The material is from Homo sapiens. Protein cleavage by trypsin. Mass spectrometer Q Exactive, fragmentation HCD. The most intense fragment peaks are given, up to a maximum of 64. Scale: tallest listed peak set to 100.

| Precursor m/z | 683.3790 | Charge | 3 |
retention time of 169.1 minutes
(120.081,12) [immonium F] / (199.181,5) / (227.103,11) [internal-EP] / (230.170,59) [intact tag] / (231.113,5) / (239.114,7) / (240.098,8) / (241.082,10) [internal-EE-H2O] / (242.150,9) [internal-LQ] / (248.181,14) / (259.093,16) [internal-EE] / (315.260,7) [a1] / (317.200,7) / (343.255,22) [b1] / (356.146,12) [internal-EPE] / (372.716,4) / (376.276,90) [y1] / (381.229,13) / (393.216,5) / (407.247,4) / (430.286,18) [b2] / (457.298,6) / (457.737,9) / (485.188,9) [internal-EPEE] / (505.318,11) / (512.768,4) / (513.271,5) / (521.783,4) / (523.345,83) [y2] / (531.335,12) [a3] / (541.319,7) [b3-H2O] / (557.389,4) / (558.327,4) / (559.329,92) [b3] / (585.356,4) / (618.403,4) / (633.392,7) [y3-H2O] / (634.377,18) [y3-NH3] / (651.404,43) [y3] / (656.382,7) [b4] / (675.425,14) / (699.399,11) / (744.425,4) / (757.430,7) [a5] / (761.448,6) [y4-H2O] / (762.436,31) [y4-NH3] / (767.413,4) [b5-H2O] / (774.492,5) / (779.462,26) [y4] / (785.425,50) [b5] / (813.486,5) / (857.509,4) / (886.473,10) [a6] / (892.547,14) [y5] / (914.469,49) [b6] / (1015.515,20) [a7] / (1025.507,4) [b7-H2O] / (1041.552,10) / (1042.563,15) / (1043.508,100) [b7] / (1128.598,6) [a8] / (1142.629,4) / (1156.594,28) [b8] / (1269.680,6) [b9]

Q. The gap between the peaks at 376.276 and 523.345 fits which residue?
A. The spacing of 147.069 matches phenylalanine (F), whose residue mass is 147.068.

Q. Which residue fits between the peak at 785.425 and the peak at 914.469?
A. Between the peaks lies a gap of 129.044, matching glutamate (E), for which the residue mass is 129.043.

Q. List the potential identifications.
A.
- (tmt)-LSEPEEELLQQFK(tmt) - 0.99

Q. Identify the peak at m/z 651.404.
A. The peak at m/z 651.404 is the ion y3, which here means the last 3 residues (QFK), charge 1+.

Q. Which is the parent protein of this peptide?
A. Inner nuclear membrane protein Man1 (LEMD3, Q9Y2U8), residues 446 to 458.